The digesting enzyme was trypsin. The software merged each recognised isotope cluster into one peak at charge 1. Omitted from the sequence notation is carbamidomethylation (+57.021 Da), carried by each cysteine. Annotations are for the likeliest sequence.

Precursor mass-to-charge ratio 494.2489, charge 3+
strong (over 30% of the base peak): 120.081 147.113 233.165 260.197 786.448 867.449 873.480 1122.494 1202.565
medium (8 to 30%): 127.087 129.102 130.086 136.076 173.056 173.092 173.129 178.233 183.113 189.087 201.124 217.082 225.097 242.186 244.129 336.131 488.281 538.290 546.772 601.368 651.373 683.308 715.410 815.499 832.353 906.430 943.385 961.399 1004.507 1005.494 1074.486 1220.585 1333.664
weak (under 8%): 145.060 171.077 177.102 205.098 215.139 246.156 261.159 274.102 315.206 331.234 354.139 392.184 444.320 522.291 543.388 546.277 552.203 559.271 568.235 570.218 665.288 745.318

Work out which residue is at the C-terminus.
That is lysine (K).

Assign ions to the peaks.
147.113 [y1 +K], 260.197 [y2 +L], 538.290 [y4 +YD], 651.373 [y5 +I], 867.449 [y7 +SE], 1004.507 [y8 +H], 546.277 [y9++ +S], 1220.585 [y10 +E], 1333.664 [y11 +I], 261.159 [b2 +FI], 129.102 [y1-H2O], 130.086 [y1-NH3], 242.186 [y2-H2O], 1202.565 [y10-H2O], 683.308 [b6-H2O], 233.165 [a2], 189.087 [internal ES-CO], 217.082 [internal ES], 225.097 [internal SH], 336.131 [internal ESH-H2O], 354.139 [internal ESH], 392.184 [internal IYD], 120.081 [imm. F], 136.076 [imm. Y]

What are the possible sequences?
FIESHSEIYDLK (0.99)

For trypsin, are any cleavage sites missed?
The peptide contains none.

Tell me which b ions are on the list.
b2.

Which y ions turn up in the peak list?
y1, y2, y4, y5, y7, y8, y9, y10 and y11.